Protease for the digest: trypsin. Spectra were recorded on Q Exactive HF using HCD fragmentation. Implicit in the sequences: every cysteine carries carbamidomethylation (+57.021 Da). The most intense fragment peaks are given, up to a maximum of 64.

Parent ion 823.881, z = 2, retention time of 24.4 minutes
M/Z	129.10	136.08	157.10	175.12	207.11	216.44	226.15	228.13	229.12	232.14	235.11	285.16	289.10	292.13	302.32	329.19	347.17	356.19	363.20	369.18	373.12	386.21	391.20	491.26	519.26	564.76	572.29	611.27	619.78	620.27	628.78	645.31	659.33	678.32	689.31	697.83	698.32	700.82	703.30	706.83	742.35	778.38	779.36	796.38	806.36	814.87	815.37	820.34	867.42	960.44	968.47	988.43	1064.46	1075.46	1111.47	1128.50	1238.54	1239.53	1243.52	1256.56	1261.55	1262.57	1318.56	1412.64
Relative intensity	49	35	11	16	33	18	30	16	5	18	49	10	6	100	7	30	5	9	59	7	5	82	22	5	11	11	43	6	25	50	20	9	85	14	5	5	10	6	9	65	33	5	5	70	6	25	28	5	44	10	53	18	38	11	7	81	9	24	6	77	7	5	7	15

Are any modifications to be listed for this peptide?
The answer is no.

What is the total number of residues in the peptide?
Residues: 15.

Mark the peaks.
175.12 -> y1; 232.14 -> y2; 329.19 -> y3; 386.21 -> y4; 572.29 -> y5; 659.33 -> y6; 796.38 -> y7; 867.42 -> y8; 968.47 -> y9; 1128.50 -> y10; 564.76 -> y10²⁺; 1256.56 -> y11; 628.78 -> y11²⁺; 678.32 -> y12²⁺; 1412.64 -> y13; 706.83 -> y13²⁺; 742.35 -> y14²⁺; 235.11 -> b2; 292.13 -> b3; 391.20 -> b4; 519.26 -> b5; 988.43 -> b9; 1075.46 -> b10; 1318.56 -> b12; 369.18 -> y4-NH3; 778.38 -> y7-H2O; 779.36 -> y7-NH3; 1111.47 -> y10-NH3; 1238.54 -> y11-H2O; 1239.53 -> y11-NH3; 619.78 -> y11-H2O²⁺; 620.27 -> y11-NH3²⁺; 697.83 -> y13-H2O²⁺; 1243.52 -> b11-H2O; 207.11 -> a2; 363.20 -> a4; 491.26 -> a5; 960.44 -> a9; 814.87 -> parent-H2O²⁺; 815.37 -> parent-NH3²⁺; 129.10 -> internal GV-CO; 157.10 -> internal GV; 228.13 -> internal VQ; 285.16 -> internal GVQ; 289.10 -> internal QC; 356.19 -> internal AGVQ; 136.08 -> Y immonium

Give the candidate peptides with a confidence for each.
1. YAGVQCTAHSWGPGR: 99%

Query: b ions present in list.
b2, b3, b4, b5, b9, b10 and b12.